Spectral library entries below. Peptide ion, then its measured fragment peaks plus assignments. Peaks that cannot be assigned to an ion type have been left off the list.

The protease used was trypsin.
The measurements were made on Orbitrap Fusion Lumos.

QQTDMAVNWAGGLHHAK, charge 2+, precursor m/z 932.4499
mz: 101.07 | I: 7 | ion: a1; mz: 110.07 | I: 20 | ion: imm. H
mz: 129.07 | I: 14 | ion: int AG; mz: 209.10 | I: 17 | ion: int HA
mz: 218.15 | I: 7 | ion: y2; mz: 239.11 | I: 26 | ion: b2-H2O
mz: 240.10 | I: 50 | ion: b2-NH3; mz: 247.13 | I: 6 | ion: int HH-CO
mz: 257.12 | I: 16 | ion: b2; mz: 275.12 | I: 14 | ion: int HH
mz: 337.20 | I: 8 | ion: y3-H2O; mz: 340.16 | I: 6 | ion: b3-H2O
mz: 341.15 | I: 14 | ion: b3-NH3; mz: 355.21 | I: 41 | ion: y3
mz: 419.16 | I: 8 | ion: int TDMA; mz: 455.19 | I: 23 | ion: b4-H2O
mz: 456.17 | I: 100 | ion: b4-NH3; mz: 473.20 | I: 7 | ion: b4
mz: 492.27 | I: 38 | ion: y4; mz: 586.23 | I: 7 | ion: b5-H2O
mz: 587.21 | I: 37 | ion: b5-NH3; mz: 657.26 | I: 16 | ion: b6-H2O
mz: 658.25 | I: 28 | ion: b6-NH3; mz: 662.37 | I: 9 | ion: y6
mz: 719.40 | I: 46 | ion: y7; mz: 790.43 | I: 51 | ion: y8
mz: 870.38 | I: 6 | ion: b8-H2O; mz: 923.44 | I: 23 | ion: parent-H2O 2+
mz: 976.51 | I: 45 | ion: y9; mz: 1090.55 | I: 82 | ion: y10
mz: 1189.62 | I: 37 | ion: y11; mz: 1260.66 | I: 33 | ion: y12
mz: 1391.69 | I: 16 | ion: y13; mz: 1607.77 | I: 13 | ion: y15
Probability correct: 99%

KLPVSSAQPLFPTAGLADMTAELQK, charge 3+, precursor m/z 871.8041
mz: 101.07 | I: 5 | ion: imm. Q; mz: 120.08 | I: 33 | ion: imm. F
mz: 129.10 | I: 23 | ion: y1-H2O; mz: 130.09 | I: 5 | ion: y1-NH3
mz: 147.11 | I: 8 | ion: y1; mz: 169.13 | I: 8 | ion: int PV-CO
mz: 171.11 | I: 13 | ion: int GL; mz: 181.10 | I: 17 | ion: int PT-H2O
mz: 197.13 | I: 7 | ion: int PV; mz: 199.11 | I: 11 | ion: int PT
mz: 211.14 | I: 17 | ion: b4-NH3 2+; mz: 242.15 | I: 12 | ion: int LQ
mz: 242.19 | I: 5 | ion: b2; mz: 252.13 | I: 11 | ion: int PTA-H2O
mz: 257.16 | I: 8 | ion: y2-H2O; mz: 258.14 | I: 11 | ion: y2-NH3
mz: 270.14 | I: 7 | ion: int PTA; mz: 275.17 | I: 13 | ion: y2
mz: 284.16 | I: 5 | ion: int PVS; mz: 327.17 | I: 21 | ion: int PTAG
mz: 358.21 | I: 9 | ion: int PLF; mz: 371.19 | I: 5 | ion: int ELQ
mz: 374.17 | I: 5 | ion: int SSAQ; mz: 388.25 | I: 20 | ion: y3
mz: 440.25 | I: 7 | ion: int PTAGL; mz: 442.23 | I: 6 | ion: int AELQ
mz: 459.26 | I: 5 | ion: int LFPT; mz: 517.30 | I: 14 | ion: y4
mz: 570.29 | I: 34 | ion: int PVSSAQ; mz: 588.34 | I: 15 | ion: y5
mz: 689.38 | I: 20 | ion: y6; mz: 723.36 | I: 10 | ion: y14 2+
mz: 794.44 | I: 6 | ion: b8-NH3; mz: 811.47 | I: 100 | ion: b8
mz: 820.42 | I: 24 | ion: y7; mz: 908.52 | I: 17 | ion: b9
mz: 935.45 | I: 35 | ion: y8; mz: 993.60 | I: 8 | ion: a10
mz: 1006.48 | I: 52 | ion: y9; mz: 1021.60 | I: 53 | ion: b10
mz: 1119.57 | I: 11 | ion: y10; mz: 1140.67 | I: 5 | ion: a11
mz: 1168.67 | I: 64 | ion: b11; mz: 1176.59 | I: 42 | ion: y11
mz: 1247.63 | I: 20 | ion: y12; mz: 1427.71 | I: 10 | ion: y14-H2O
mz: 1445.72 | I: 49 | ion: y14
Probability correct: 99%

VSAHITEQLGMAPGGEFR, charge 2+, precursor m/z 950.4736
mz: 110.07 | I: 27 | ion: imm. H; mz: 175.12 | I: 7 | ion: y1
mz: 181.11 | I: 6 | ion: int AH-CO; mz: 209.10 | I: 9 | ion: int AH
mz: 223.15 | I: 11 | ion: int HI-CO; mz: 251.15 | I: 10 | ion: int HI
mz: 296.13 | I: 9 | ion: int SAH; mz: 322.19 | I: 21 | ion: y2
mz: 367.21 | I: 43 | ion: a4; mz: 395.20 | I: 62 | ion: b4
mz: 480.29 | I: 17 | ion: a5; mz: 508.29 | I: 27 | ion: b5
mz: 591.33 | I: 6 | ion: b6-H2O; mz: 645.30 | I: 15 | ion: y6-NH3
mz: 662.32 | I: 41 | ion: y6; mz: 716.34 | I: 6 | ion: y7-NH3
mz: 733.36 | I: 17 | ion: y7; mz: 738.38 | I: 7 | ion: b7
mz: 864.40 | I: 9 | ion: y8; mz: 866.43 | I: 11 | ion: b8
mz: 921.42 | I: 51 | ion: y9; mz: 1034.51 | I: 27 | ion: y10
mz: 1145.54 | I: 7 | ion: y11-NH3; mz: 1162.56 | I: 21 | ion: y11
mz: 1291.61 | I: 21 | ion: y12; mz: 1392.65 | I: 100 | ion: y13
mz: 1505.73 | I: 35 | ion: y14
Probability correct: 99%